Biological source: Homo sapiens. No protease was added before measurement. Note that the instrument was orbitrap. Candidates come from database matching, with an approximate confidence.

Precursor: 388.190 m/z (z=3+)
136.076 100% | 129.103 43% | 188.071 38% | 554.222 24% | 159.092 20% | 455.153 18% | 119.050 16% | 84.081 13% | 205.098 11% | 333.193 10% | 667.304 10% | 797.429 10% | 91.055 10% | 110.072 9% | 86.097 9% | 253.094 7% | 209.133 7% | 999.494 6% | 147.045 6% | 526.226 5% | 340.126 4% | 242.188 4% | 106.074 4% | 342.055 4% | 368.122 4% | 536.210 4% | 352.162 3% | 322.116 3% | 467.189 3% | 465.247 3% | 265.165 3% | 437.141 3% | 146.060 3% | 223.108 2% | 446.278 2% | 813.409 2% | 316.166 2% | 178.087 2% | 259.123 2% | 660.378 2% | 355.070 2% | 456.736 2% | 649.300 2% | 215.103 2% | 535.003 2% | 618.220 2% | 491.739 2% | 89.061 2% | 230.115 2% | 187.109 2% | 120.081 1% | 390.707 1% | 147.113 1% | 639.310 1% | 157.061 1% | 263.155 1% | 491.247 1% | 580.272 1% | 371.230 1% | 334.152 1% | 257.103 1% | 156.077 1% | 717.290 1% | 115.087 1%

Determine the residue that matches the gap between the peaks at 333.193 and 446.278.
They sit 113.085 apart, and that matches leucine or isoleucine (L/I) (residue mass 113.084).

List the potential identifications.
YSDHDVIKW - 99%

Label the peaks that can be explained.
205.098  y1
333.193  y2
446.278  y3
660.378  y5
797.429  y6
456.736  y7^2+
999.494  y8
618.220  b5
717.290  b6
316.166  y2-NH3
390.707  y6-NH3^2+
491.247  y8-H2O^2+
491.739  y8-NH3^2+
223.108  a2
187.109  int. DV-CO
215.103  int. DV
242.188  int. IK
253.094  int. DH
322.116  int. SDH-H2O
340.126  int. SDH
352.162  int. HDV
368.122  int. DHD
455.153  int. SDHD
465.247  int. HDVI
467.189  int. DHDV
84.081  immonium K-NH3
86.097  immonium L/I
110.072  immonium H
136.076  immonium Y
159.092  immonium W

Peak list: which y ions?
y1, y2, y3, y5, y6, y7 and y8.

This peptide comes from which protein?
AP-2 complex subunit mu (AP2M1, Q96CW1), residues 413 to 421.

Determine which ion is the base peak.
m/z 136.076 is due to immonium Y, that is, the immonium ion of tyrosine.